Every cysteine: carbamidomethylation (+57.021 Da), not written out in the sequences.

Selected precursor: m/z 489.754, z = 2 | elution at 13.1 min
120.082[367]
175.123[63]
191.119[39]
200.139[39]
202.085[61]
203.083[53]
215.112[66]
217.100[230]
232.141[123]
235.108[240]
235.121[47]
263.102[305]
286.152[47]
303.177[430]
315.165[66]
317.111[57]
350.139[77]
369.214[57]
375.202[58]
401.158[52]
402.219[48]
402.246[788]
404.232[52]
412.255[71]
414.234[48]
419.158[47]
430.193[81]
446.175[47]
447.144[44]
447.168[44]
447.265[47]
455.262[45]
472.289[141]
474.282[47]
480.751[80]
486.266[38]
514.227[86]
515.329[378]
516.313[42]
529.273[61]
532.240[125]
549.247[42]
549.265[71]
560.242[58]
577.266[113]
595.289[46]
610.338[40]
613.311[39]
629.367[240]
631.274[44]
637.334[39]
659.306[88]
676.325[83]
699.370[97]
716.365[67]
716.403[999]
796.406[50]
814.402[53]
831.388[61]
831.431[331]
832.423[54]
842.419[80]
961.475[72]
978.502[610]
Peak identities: 232.141 -> y2 +GR, 303.177 -> y3 +A, 402.246 -> y4 +V, 515.329 -> y5 +L, 629.367 -> y6 +N, 716.403 -> y7 +S, 831.431 -> y8 +D, 263.102 -> b2 +FD, 350.139 -> b3 +S, 577.266 -> b5 +NL, 676.325 -> b6 +V, 215.112 -> y2-NH3, 286.152 -> y3-NH3, 699.370 -> y7-NH3, 814.402 -> y8-NH3, 447.144 -> b4-NH3, 560.242 -> b5-NH3, 659.306 -> b6-NH3, 235.108 -> a2, 549.265 -> a5, 480.751 -> p-H2O 2+, 978.502 -> p, 315.165 -> SNL internal, 317.111 -> DSN internal, 414.234 -> SNLV internal, 430.193 -> DSNL internal, 120.082 -> imm(F)
Proposed sequence: FDSNLVAGR
Assignment confidence: 99%
Mods: none | Chemical formula: C42H67N13O14 | Theoretical neutral mass: 977.4930 Da | Matched intensity: 72% | Measured neutral mass: 977.493 Da | Order not shown by the fragments: G8-R9

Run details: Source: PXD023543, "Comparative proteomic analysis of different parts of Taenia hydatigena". The sample was obtained from Taenia hydatigena. The study compares the proteomes of two parts of the larval cyst (Cysticercus tenuicollis) of the canine tapeworm Taenia hydatigena: the scolex (CS) and the cyst without the scolex (CWS). The cysts were collected from the mesentery of slaughtered sheep and profiled by label-free LC-MS/MS, with selected proteins validated by Western blotting. Cyst parts ground in liquid nitrogen with protease inhibitors, centrifuged, filtered; SDS-PAGE, gel bands in-gel digested; nanoLC-MS/MS on LTQ Orbitrap Velos, DDA top 8, HCD; Mascot search against Taenia solium database, iBAQ label-free quantification. Protease used: trypsin.